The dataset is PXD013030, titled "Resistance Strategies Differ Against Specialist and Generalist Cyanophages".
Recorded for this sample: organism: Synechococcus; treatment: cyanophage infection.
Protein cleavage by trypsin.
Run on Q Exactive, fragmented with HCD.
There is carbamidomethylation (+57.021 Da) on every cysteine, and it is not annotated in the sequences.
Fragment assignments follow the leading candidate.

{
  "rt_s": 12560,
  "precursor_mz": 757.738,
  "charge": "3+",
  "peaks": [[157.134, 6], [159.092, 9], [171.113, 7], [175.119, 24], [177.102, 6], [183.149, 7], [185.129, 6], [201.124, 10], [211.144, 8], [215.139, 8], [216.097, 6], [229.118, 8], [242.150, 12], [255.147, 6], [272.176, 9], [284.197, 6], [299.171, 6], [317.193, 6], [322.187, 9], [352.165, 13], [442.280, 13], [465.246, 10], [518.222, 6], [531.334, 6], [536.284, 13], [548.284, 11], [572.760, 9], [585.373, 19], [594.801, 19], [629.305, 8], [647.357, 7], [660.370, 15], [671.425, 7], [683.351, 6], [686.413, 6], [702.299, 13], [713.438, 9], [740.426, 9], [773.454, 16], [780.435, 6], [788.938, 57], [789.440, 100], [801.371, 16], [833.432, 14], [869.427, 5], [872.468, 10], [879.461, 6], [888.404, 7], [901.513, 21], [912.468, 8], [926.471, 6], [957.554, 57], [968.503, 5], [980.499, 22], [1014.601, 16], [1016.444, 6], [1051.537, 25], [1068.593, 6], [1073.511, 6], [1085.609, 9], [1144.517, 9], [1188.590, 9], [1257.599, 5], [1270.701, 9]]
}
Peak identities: 175.12 y1; 317.19 y3; 531.33 y5; 660.37 y6; 773.45 y7; 901.51 y8; 1014.60 y9; 702.30 b6; 801.37 b7; 888.40 b8; 1144.52 b10; 572.76 b10^2+; 1257.60 b11; 629.31 b11^2+; 912.47 b16-H2O^2+
Proposed sequence: RDSEVDVSQQLLQLETLAAR 99%
PTMs: none | Formula: C95H163N29O35 | Calculated mass: 2270.1866 Da | Matched intensity: 22% | Cleavage: one end was not made by the enzyme | Order not shown by the fragments: R1-D6, T16-L17